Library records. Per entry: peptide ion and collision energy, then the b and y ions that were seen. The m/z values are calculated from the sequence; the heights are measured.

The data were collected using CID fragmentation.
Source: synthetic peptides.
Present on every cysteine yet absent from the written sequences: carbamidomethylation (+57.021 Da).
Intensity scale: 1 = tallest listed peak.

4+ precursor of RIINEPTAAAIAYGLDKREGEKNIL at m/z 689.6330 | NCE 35
mz:1384.758 ab:0.01 = b13
mz:1371.759 ab:0.01 = y12
mz:1314.738 ab:0.01 = y11
mz:1300.208 ab:0.01 = y24++
mz:1243.666 ab:0.01 = y23++
mz:1221.695 ab:0.03 = b12
mz:1201.654 ab:0.01 = y10
mz:1199.148 ab:0.01 = b22++
mz:1150.658 ab:0.05 = b11
mz:1130.103 ab:0.01 = y21++
mz:1086.627 ab:0.05 = y9
mz:1070.579 ab:0.01 = b20++
mz:1065.581 ab:0.09 = y20++
mz:1037.574 ab:0.19 = b10
mz:1017.055 ab:0.12 = y19++
mz:977.547 ab:0.03 = b18++
mz:966.537 ab:0.33 = b9
mz:966.531 ab:0.33 = y18++
mz:958.532 ab:0.04 = y8
mz:931.013 ab:0.46 = y17++
mz:899.497 ab:0.01 = b17++
mz:895.500 ab:0.69 = b8
mz:895.494 ab:0.69 = y16++
mz:875.477 ab:0.16 = b24+++
mz:867.141 ab:0.04 = y24+++
mz:859.975 ab:0.67 = y15++
mz:837.782 ab:0.07 = b23+++
mz:835.449 ab:0.17 = b16++
mz:829.446 ab:0.09 = y23+++
mz:824.462 ab:0.11 = b7
mz:803.433 ab:1.00 = y14++
mz:802.430 ab:0.03 = y7
mz:799.768 ab:0.09 = b22+++
mz:791.752 ab:0.05 = y22+++
mz:777.936 ab:0.04 = b15++
mz:767.915 ab:0.63 = y13++
mz:757.069 ab:0.04 = b21+++
mz:753.737 ab:0.01 = y21+++
mz:723.415 ab:0.03 = b6
mz:721.394 ab:0.05 = b14++
mz:714.055 ab:0.06 = b20+++
mz:710.723 ab:0.19 = y20+++
mz:695.048 ab:0.01 = b19+++
mz:692.883 ab:0.01 = b13++
mz:678.372 ab:0.08 = y19+++
mz:657.872 ab:0.09 = y11++
mz:652.034 ab:0.02 = b18+++
mz:644.690 ab:0.14 = y18+++
mz:626.362 ab:0.38 = b5
mz:621.011 ab:0.11 = y17+++
mz:616.366 ab:0.03 = y5
mz:611.351 ab:0.12 = b12++
mz:601.330 ab:0.04 = y10++
mz:575.833 ab:0.12 = b11++
mz:573.653 ab:0.13 = y15+++
mz:543.817 ab:0.44 = y9++
mz:535.958 ab:0.11 = y14+++
mz:519.291 ab:0.26 = b10++
mz:512.279 ab:0.05 = y13+++
mz:497.319 ab:0.10 = b4
mz:487.324 ab:0.02 = y4
mz:483.772 ab:0.27 = b9++
mz:479.769 ab:0.03 = y8++
mz:457.925 ab:0.02 = y12+++
mz:448.253 ab:0.05 = b8++
mz:412.735 ab:0.06 = b7++
mz:401.223 ab:0.01 = y10+++
mz:383.277 ab:0.05 = b3
mz:362.880 ab:0.01 = y9+++
mz:362.211 ab:0.01 = b6++
mz:359.229 ab:0.03 = y3
mz:337.198 ab:0.01 = y6++
mz:320.182 ab:0.01 = y8+++
mz:313.685 ab:0.01 = b5++
mz:270.192 ab:0.02 = b2
mz:249.163 ab:0.01 = b4++
mz:245.186 ab:0.01 = y2
mz:244.166 ab:0.01 = y4++

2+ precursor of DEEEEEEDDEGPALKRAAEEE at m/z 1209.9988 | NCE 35
mz:1942.815 ab:0.01 = b17
mz:1916.836 ab:0.02 = y17
mz:1871.778 ab:0.02 = b16
mz:1787.793 ab:0.07 = y16
mz:1715.677 ab:0.01 = b15
mz:1658.750 ab:0.15 = y15
mz:1587.582 ab:0.05 = b14
mz:1529.708 ab:0.23 = y14
mz:1474.498 ab:0.05 = b13
mz:1414.681 ab:0.64 = y13
mz:1403.460 ab:0.01 = b12
mz:1306.408 ab:0.03 = b11
mz:1299.654 ab:1.00 = y12
mz:1249.386 ab:0.07 = b10
mz:1170.611 ab:0.88 = y11
mz:1152.485 ab:0.99 = y20++
mz:1136.472 ab:0.28 = b20++
mz:1120.344 ab:0.15 = b9
mz:1113.590 ab:0.30 = y10
mz:1087.964 ab:0.17 = y19++
mz:1071.951 ab:0.10 = b19++
mz:1023.443 ab:0.31 = y18++
mz:1016.537 ab:0.06 = y9
mz:1007.430 ab:0.04 = b18++
mz:1005.317 ab:0.19 = b8
mz:971.911 ab:0.04 = b17++
mz:958.921 ab:0.17 = y17++
mz:945.500 ab:0.23 = y8
mz:936.393 ab:0.05 = b16++
mz:894.400 ab:0.22 = y16++
mz:890.290 ab:0.10 = b7
mz:858.342 ab:0.03 = b15++
mz:832.416 ab:0.31 = y7
mz:829.879 ab:0.07 = y15++
mz:765.358 ab:0.07 = y14++
mz:761.247 ab:0.12 = b6
mz:707.844 ab:0.09 = y13++
mz:704.321 ab:0.25 = y6
mz:650.331 ab:0.05 = y12++
mz:632.205 ab:0.08 = b5
mz:585.809 ab:0.02 = y11++
mz:557.299 ab:0.04 = y10++
mz:548.220 ab:0.01 = y5
mz:503.162 ab:0.06 = b4
mz:477.183 ab:0.01 = y4
mz:406.146 ab:0.01 = y3
mz:374.119 ab:0.04 = b3

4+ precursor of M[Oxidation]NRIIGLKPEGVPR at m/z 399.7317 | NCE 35
mz:814.460 ab:0.01 = b7
mz:782.452 ab:0.01 = y7
mz:724.938 ab:0.01 = y13++
mz:701.376 ab:0.01 = b6
mz:662.874 ab:0.01 = b12++
mz:654.357 ab:0.05 = y6
mz:644.355 ab:0.01 = b5
mz:613.340 ab:0.02 = b11++
mz:589.866 ab:0.01 = y11++
mz:584.829 ab:0.01 = b10++
mz:557.304 ab:0.01 = y5
mz:533.324 ab:0.38 = y10++
mz:531.271 ab:0.14 = b4
mz:520.308 ab:0.01 = b9++
mz:483.628 ab:0.07 = y13+++
mz:476.782 ab:1.00 = y9++
mz:474.603 ab:0.01 = b13+++
mz:471.781 ab:0.01 = b8++
mz:448.272 ab:0.03 = y8++
mz:445.614 ab:0.03 = y12+++
mz:442.252 ab:0.01 = b12+++
mz:428.262 ab:0.01 = y4
mz:418.187 ab:0.02 = b3
mz:409.229 ab:0.01 = b11+++
mz:407.734 ab:0.01 = b7++
mz:393.580 ab:0.01 = y11+++
mz:391.730 ab:0.01 = y7++
mz:371.240 ab:0.01 = y3
mz:351.192 ab:0.01 = b6++
mz:327.682 ab:0.02 = y6++
mz:322.681 ab:0.09 = b5++
mz:318.191 ab:0.01 = y9+++
mz:299.184 ab:0.01 = y8+++
mz:279.156 ab:0.01 = y5++
mz:272.172 ab:0.04 = y2
mz:266.139 ab:0.05 = b4++
mz:262.086 ab:0.01 = b2
mz:261.489 ab:0.01 = y7+++
mz:214.634 ab:0.01 = y4++
mz:209.597 ab:0.01 = b3++
mz:186.124 ab:0.01 = y3++
mz:175.119 ab:0.01 = y1
mz:136.589 ab:0.01 = y2++

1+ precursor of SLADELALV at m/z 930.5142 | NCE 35
mz:843.482 ab:0.01 = y8
mz:813.435 ab:1.00 = b8
mz:730.398 ab:0.01 = y7
mz:700.351 ab:0.46 = b7
mz:659.361 ab:0.01 = y6
mz:629.314 ab:0.11 = b6
mz:544.334 ab:0.01 = y5
mz:516.230 ab:0.02 = b5
mz:415.292 ab:0.01 = y4
mz:387.187 ab:0.02 = b4
mz:302.207 ab:0.01 = y3
mz:272.160 ab:0.01 = b3

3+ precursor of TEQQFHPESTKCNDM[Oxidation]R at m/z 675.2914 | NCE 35
mz:1473.643 ab:0.01 = b12
mz:1313.612 ab:0.02 = b11
mz:1253.525 ab:0.03 = y10
mz:1185.517 ab:0.03 = b10
mz:1156.472 ab:0.01 = y9
mz:1084.469 ab:0.02 = b9
mz:1027.430 ab:0.01 = y8
mz:997.437 ab:0.07 = b8
mz:961.910 ab:0.05 = y15++
mz:940.398 ab:0.02 = y7
mz:925.378 ab:0.01 = b15++
mz:897.388 ab:0.56 = y14++
mz:868.395 ab:0.01 = b7
mz:851.860 ab:1.00 = b14++
mz:839.350 ab:0.03 = y6
mz:833.359 ab:0.31 = y13++
mz:794.346 ab:0.02 = b13++
mz:771.342 ab:0.23 = b6
mz:769.330 ab:0.41 = y12++
mz:737.325 ab:0.07 = b12++
mz:711.255 ab:0.13 = y5
mz:695.796 ab:0.27 = y11++
mz:657.310 ab:0.35 = b11++
mz:634.283 ab:0.08 = b5
mz:627.266 ab:0.68 = y10++
mz:593.262 ab:0.85 = b10++
mz:551.224 ab:0.04 = y4
mz:514.218 ab:0.11 = y8++
mz:499.222 ab:0.01 = b8++
mz:487.215 ab:0.06 = b4
mz:470.702 ab:0.03 = y7++
mz:437.181 ab:0.02 = y3
mz:434.701 ab:0.01 = b7++
mz:420.179 ab:0.01 = y6++
mz:359.156 ab:0.04 = b3
mz:356.131 ab:0.02 = y5++
mz:322.154 ab:0.31 = y2
mz:276.116 ab:0.01 = y4++
mz:231.098 ab:0.07 = b2

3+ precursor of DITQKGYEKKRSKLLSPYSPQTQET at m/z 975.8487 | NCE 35
mz:1991.092 ab:0.01 = y17
mz:1973.118 ab:0.01 = b17
mz:1876.065 ab:0.01 = b16
mz:1862.997 ab:0.01 = y16
mz:1789.033 ab:0.01 = b15
mz:1734.902 ab:0.01 = y15
mz:1675.949 ab:0.01 = b14
mz:1578.801 ab:0.01 = y14
mz:1562.865 ab:0.01 = b13
mz:1491.769 ab:0.01 = y13
mz:1434.770 ab:0.01 = b12
mz:1405.756 ab:0.01 = y24++
mz:1403.740 ab:0.03 = b24++
mz:1363.674 ab:0.03 = y12
mz:1347.738 ab:0.01 = b11
mz:1339.219 ab:0.23 = b23++
mz:1275.190 ab:0.31 = b22++
mz:1250.590 ab:0.03 = y11
mz:1234.661 ab:0.25 = y21++
mz:1224.666 ab:0.63 = b21++
mz:1191.637 ab:0.03 = b10
mz:1170.613 ab:0.74 = y20++
mz:1160.637 ab:0.06 = b20++
mz:1142.103 ab:0.07 = y19++
mz:1137.506 ab:0.18 = y10
mz:1112.110 ab:1.00 = b19++
mz:1068.594 ab:0.49 = b18++
mz:1063.542 ab:0.04 = b9
mz:1060.571 ab:0.09 = y18++
mz:1050.474 ab:0.32 = y9
mz:996.050 ab:0.15 = y17++
mz:987.063 ab:0.04 = b17++
mz:953.421 ab:0.03 = y8
mz:938.536 ab:0.58 = b16++
mz:935.447 ab:0.12 = b8
mz:932.002 ab:0.18 = y16++
mz:895.020 ab:0.45 = b15++
mz:867.955 ab:0.04 = y15++
mz:838.478 ab:0.17 = b14++
mz:806.404 ab:0.03 = b7
mz:790.358 ab:0.11 = y7
mz:789.904 ab:0.01 = y14++
mz:781.936 ab:0.11 = b13++
mz:746.388 ab:0.01 = y13++
mz:717.889 ab:0.01 = b12++
mz:703.326 ab:0.28 = y6
mz:674.373 ab:0.02 = b11++
mz:643.341 ab:0.02 = b6
mz:606.273 ab:0.02 = y5
mz:596.322 ab:0.01 = b10++
mz:586.320 ab:0.02 = b5
mz:532.275 ab:0.01 = b9++
mz:478.214 ab:0.03 = y4
mz:468.227 ab:0.01 = b8++
mz:458.225 ab:0.02 = b4
mz:377.167 ab:0.02 = y3
mz:330.166 ab:0.02 = b3
mz:322.174 ab:0.01 = b6++

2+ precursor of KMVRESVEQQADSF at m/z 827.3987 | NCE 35
mz:1525.695 ab:0.06 = y13
mz:1488.711 ab:0.01 = b13
mz:1401.679 ab:0.02 = b12
mz:1394.655 ab:0.05 = y12
mz:1295.586 ab:0.03 = y11
mz:1286.652 ab:0.04 = b11
mz:1215.615 ab:0.13 = b10
mz:1139.485 ab:0.01 = y10
mz:1087.556 ab:0.29 = b9
mz:1010.443 ab:0.02 = y9
mz:959.498 ab:0.40 = b8
mz:923.411 ab:0.02 = y8
mz:830.455 ab:0.05 = b7
mz:763.351 ab:0.05 = y13++
mz:744.859 ab:0.48 = b13++
mz:731.387 ab:0.08 = b6
mz:701.343 ab:1.00 = b12++
mz:697.831 ab:0.02 = y12++
mz:695.299 ab:0.09 = y6
mz:648.297 ab:0.02 = y11++
mz:644.355 ab:0.37 = b5
mz:643.830 ab:0.37 = b11++
mz:608.311 ab:0.20 = b10++
mz:567.241 ab:0.07 = y5
mz:544.282 ab:0.04 = b9++
mz:515.312 ab:0.05 = b4
mz:480.253 ab:0.02 = b8++
mz:439.182 ab:0.04 = y4
mz:415.731 ab:0.01 = b7++
mz:368.145 ab:0.06 = y3
mz:359.211 ab:0.01 = b3
mz:260.143 ab:0.01 = b2
mz:253.118 ab:0.02 = y2

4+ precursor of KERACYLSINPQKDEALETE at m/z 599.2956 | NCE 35
mz:1235.620 ab:0.01 = b10
mz:1159.548 ab:0.01 = y10
mz:1133.536 ab:0.01 = y19++
mz:1121.577 ab:0.01 = b9
mz:1073.533 ab:0.01 = b18++
mz:1062.495 ab:0.01 = y9
mz:1009.012 ab:0.02 = b17++
mz:1008.493 ab:0.02 = b8
mz:990.965 ab:0.01 = y17++
mz:955.446 ab:0.01 = y16++
mz:952.470 ab:0.14 = b16++
mz:934.436 ab:0.03 = y8
mz:921.461 ab:0.01 = b7
mz:875.431 ab:0.01 = y15++
mz:852.430 ab:0.01 = b14++
mz:808.377 ab:0.01 = b6
mz:806.341 ab:0.03 = y7
mz:794.917 ab:0.02 = b13++
mz:793.899 ab:0.01 = y14++
mz:737.357 ab:0.01 = y13++
mz:730.869 ab:0.09 = b12++
mz:716.025 ab:1.00 = b18+++
mz:713.013 ab:0.05 = y18+++
mz:691.314 ab:0.02 = y6
mz:666.840 ab:0.08 = b11++
mz:645.314 ab:0.02 = b5
mz:637.299 ab:0.01 = y11++
mz:618.314 ab:0.52 = b10++
mz:611.637 ab:0.12 = b15+++
mz:580.278 ab:0.13 = y10++
mz:568.623 ab:0.04 = b14+++
mz:561.292 ab:0.12 = b9++
mz:531.751 ab:0.03 = y9++
mz:530.280 ab:0.05 = b13+++
mz:504.750 ab:0.05 = b8++
mz:491.235 ab:0.04 = y4
mz:487.582 ab:0.05 = b12+++
mz:485.283 ab:0.01 = b4
mz:461.234 ab:0.09 = b7++
mz:414.246 ab:0.01 = b3
mz:412.545 ab:0.01 = b10+++
mz:404.692 ab:0.03 = b6++
mz:378.151 ab:0.06 = y3
mz:374.531 ab:0.01 = b9+++
mz:336.836 ab:0.01 = b8+++
mz:323.160 ab:0.01 = b5++
mz:307.825 ab:0.01 = b7+++
mz:270.131 ab:0.01 = b6+++
mz:258.145 ab:0.01 = b2
mz:249.108 ab:0.21 = y2
mz:243.145 ab:0.01 = b4++
mz:207.627 ab:0.01 = b3++

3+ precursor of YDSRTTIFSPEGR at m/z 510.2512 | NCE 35
mz:1071.510 ab:0.07 = b9
mz:984.479 ab:0.12 = b8
mz:906.468 ab:0.03 = y8
mz:837.410 ab:0.45 = b7
mz:805.420 ab:0.02 = y7
mz:724.326 ab:0.12 = b6
mz:692.336 ab:0.65 = y6
mz:683.341 ab:0.08 = y12++
mz:677.817 ab:0.01 = b12++
mz:649.307 ab:0.06 = b11++
mz:625.828 ab:0.30 = y11++
mz:623.278 ab:0.02 = b5
mz:584.785 ab:0.01 = b10++
mz:582.312 ab:0.01 = y10++
mz:545.268 ab:0.65 = y5
mz:536.259 ab:0.39 = b9++
mz:522.231 ab:0.12 = b4
mz:504.261 ab:0.69 = y9++
mz:492.743 ab:0.50 = b8++
mz:458.236 ab:1.00 = y4
mz:419.209 ab:0.44 = b7++
mz:403.214 ab:0.03 = y7++
mz:366.130 ab:0.01 = b3
mz:362.667 ab:0.08 = b6++
mz:361.183 ab:0.08 = y3
mz:346.672 ab:0.48 = y6++
mz:312.143 ab:0.01 = b5++
mz:279.098 ab:0.09 = b2
mz:273.138 ab:0.27 = y5++
mz:261.619 ab:0.03 = b4++
mz:232.140 ab:0.07 = y2
mz:229.622 ab:0.37 = y4++
mz:181.095 ab:0.01 = y3++
mz:175.119 ab:0.01 = y1

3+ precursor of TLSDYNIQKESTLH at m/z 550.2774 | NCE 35
mz:1434.686 ab:0.01 = y12
mz:1380.664 ab:0.01 = b12
mz:1347.654 ab:0.01 = y11
mz:1279.616 ab:0.09 = b11
mz:1232.627 ab:0.01 = y10
mz:1192.584 ab:0.01 = b10
mz:1069.564 ab:0.01 = y9
mz:1063.542 ab:0.01 = b9
mz:955.521 ab:0.01 = y8
mz:935.447 ab:0.02 = b8
mz:842.437 ab:0.05 = y7
mz:807.388 ab:0.01 = b7
mz:774.389 ab:0.13 = y13++
mz:747.378 ab:0.08 = b13++
mz:690.836 ab:0.02 = b12++
mz:616.817 ab:0.39 = y10++
mz:596.796 ab:0.02 = b10++
mz:586.283 ab:0.11 = y5
mz:580.261 ab:0.02 = b5
mz:535.285 ab:0.06 = y9++
mz:532.275 ab:0.04 = b9++
mz:478.264 ab:0.02 = y8++
mz:457.241 ab:0.09 = y4
mz:421.722 ab:0.02 = y7++
mz:417.198 ab:0.05 = b4
mz:370.208 ab:0.03 = y3
mz:357.693 ab:0.01 = y6++
mz:302.171 ab:0.06 = b3
mz:293.645 ab:0.01 = y5++
mz:269.161 ab:0.02 = y2
mz:229.124 ab:0.01 = y4++
mz:215.139 ab:1.00 = b2
mz:185.608 ab:0.01 = y3++
mz:156.077 ab:0.03 = y1

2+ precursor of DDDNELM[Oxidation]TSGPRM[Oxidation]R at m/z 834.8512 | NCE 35
mz:1494.583 ab:0.04 = b13
mz:1347.548 ab:0.04 = b12
mz:1209.571 ab:0.01 = y10
mz:1094.394 ab:0.01 = b10
mz:967.445 ab:0.01 = y8
mz:950.341 ab:0.03 = b8
mz:849.293 ab:0.01 = b7
mz:820.409 ab:0.02 = y7
mz:777.338 ab:0.98 = y13++
mz:719.824 ab:0.92 = y12++
mz:702.258 ab:0.09 = b6
mz:674.278 ab:0.02 = b12++
mz:662.311 ab:1.00 = y11++
mz:632.330 ab:0.05 = y5
mz:605.289 ab:0.03 = y10++
mz:589.174 ab:0.07 = b5
mz:575.308 ab:0.01 = y4
mz:540.768 ab:0.14 = y9++
mz:484.226 ab:0.02 = y8++
mz:478.255 ab:0.01 = y3
mz:460.131 ab:0.01 = b4
mz:410.708 ab:0.01 = y7++
mz:346.088 ab:0.01 = b3
mz:322.154 ab:0.01 = y2

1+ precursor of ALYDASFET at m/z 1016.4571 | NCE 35
mz:945.420 ab:0.01 = y8
mz:897.399 ab:1.00 = b8
mz:832.336 ab:0.15 = y7
mz:768.356 ab:0.38 = b7
mz:669.273 ab:0.08 = y6
mz:621.288 ab:0.20 = b6
mz:554.246 ab:0.06 = y5
mz:534.256 ab:0.11 = b5
mz:483.209 ab:0.02 = y4
mz:463.219 ab:0.07 = b4
mz:396.177 ab:0.01 = y3
mz:348.192 ab:0.01 = b3

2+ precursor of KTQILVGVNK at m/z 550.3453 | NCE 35
mz:971.588 ab:1.00 = y9
mz:953.578 ab:0.24 = b9
mz:870.541 ab:0.36 = y8
mz:839.535 ab:0.33 = b8
mz:742.482 ab:0.30 = y7
mz:740.466 ab:0.08 = b7
mz:683.445 ab:0.29 = b6
mz:629.398 ab:0.35 = y6
mz:584.377 ab:0.13 = b5
mz:516.314 ab:0.29 = y5
mz:486.298 ab:0.03 = y9++
mz:477.293 ab:0.02 = b9++
mz:471.293 ab:0.10 = b4
mz:435.774 ab:0.02 = y8++
mz:420.271 ab:0.01 = b8++
mz:417.246 ab:0.44 = y4
mz:371.745 ab:0.01 = y7++
mz:370.737 ab:0.02 = b7++
mz:360.224 ab:0.03 = y3
mz:358.208 ab:0.02 = b3
mz:342.226 ab:0.01 = b6++
mz:315.203 ab:0.01 = y6++
mz:261.156 ab:0.19 = y2
mz:230.150 ab:0.09 = b2

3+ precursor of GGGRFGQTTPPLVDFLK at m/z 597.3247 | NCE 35
mz:1130.646 ab:0.01 = y10
mz:1029.598 ab:0.01 = y9
mz:959.469 ab:0.01 = b10
mz:928.550 ab:0.48 = y8
mz:866.973 ab:0.01 = y16++
mz:862.417 ab:0.41 = b9
mz:838.462 ab:0.05 = y15++
mz:831.497 ab:0.09 = y7
mz:822.431 ab:0.01 = b16++
mz:809.951 ab:0.02 = y14++
mz:765.889 ab:0.02 = b15++
mz:761.369 ab:0.03 = b8
mz:734.445 ab:0.01 = y6
mz:692.354 ab:0.01 = b14++
mz:660.321 ab:0.04 = b7
mz:634.841 ab:0.01 = b13++
mz:621.361 ab:0.02 = y5
mz:565.826 ab:0.02 = y10++
mz:532.263 ab:0.02 = b6
mz:528.765 ab:0.01 = b11++
mz:522.292 ab:0.03 = y4
mz:515.303 ab:0.04 = y9++
mz:480.238 ab:0.07 = b10++
mz:475.241 ab:0.01 = b5
mz:464.779 ab:1.00 = y8++
mz:431.712 ab:0.20 = b9++
mz:416.252 ab:0.01 = y7++
mz:407.265 ab:0.02 = y3
mz:381.188 ab:0.01 = b8++
mz:330.664 ab:0.01 = b7++
mz:328.173 ab:0.01 = b4
mz:311.184 ab:0.01 = y5++
mz:266.635 ab:0.01 = b6++
mz:260.197 ab:0.01 = y2
mz:238.124 ab:0.01 = b5++
mz:204.136 ab:0.01 = y3++
mz:172.072 ab:0.01 = b3